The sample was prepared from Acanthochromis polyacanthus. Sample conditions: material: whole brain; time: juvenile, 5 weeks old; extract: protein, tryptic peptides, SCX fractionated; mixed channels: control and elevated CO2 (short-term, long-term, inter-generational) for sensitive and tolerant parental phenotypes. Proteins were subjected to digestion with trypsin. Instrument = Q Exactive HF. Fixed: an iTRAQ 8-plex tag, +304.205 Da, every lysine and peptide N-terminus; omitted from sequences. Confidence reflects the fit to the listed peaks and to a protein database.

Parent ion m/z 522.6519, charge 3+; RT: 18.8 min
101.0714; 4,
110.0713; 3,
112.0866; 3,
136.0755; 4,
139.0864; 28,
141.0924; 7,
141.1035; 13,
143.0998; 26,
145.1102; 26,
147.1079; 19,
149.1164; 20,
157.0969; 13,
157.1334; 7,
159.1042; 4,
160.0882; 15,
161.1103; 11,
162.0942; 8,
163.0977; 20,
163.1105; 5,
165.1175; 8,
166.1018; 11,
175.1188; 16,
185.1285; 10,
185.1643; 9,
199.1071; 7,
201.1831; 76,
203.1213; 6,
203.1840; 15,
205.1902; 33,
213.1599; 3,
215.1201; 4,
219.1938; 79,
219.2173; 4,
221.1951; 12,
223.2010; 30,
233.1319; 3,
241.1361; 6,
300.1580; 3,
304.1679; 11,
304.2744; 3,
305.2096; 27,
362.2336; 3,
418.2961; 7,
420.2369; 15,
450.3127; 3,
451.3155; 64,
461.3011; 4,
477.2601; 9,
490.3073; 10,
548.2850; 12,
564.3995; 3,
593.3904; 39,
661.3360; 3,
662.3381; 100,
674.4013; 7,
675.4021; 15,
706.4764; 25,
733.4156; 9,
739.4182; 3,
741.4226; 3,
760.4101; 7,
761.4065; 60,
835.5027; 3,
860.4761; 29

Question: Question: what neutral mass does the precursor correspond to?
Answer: Neutral mass: 1564.934 Da; formula: (m/z − 1.00728) × 3.

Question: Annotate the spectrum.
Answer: 451.3155 = y1 +K, 593.3904 = y3 +AA, 706.4764 = y4 +I, 420.2369 = b1 +D, 477.2601 = b2 +G, 662.3381 = b4 +AN, 761.4065 = b5 +V, 860.4761 = b6 +V, 733.4156 = a5, 305.2096 = intact tag

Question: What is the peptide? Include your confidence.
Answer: DGANVVIAAK
Est. probability: 0.99

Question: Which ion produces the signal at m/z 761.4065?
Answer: m/z 761.4065: b5, the first 5 residues (DGANV), charge 1+.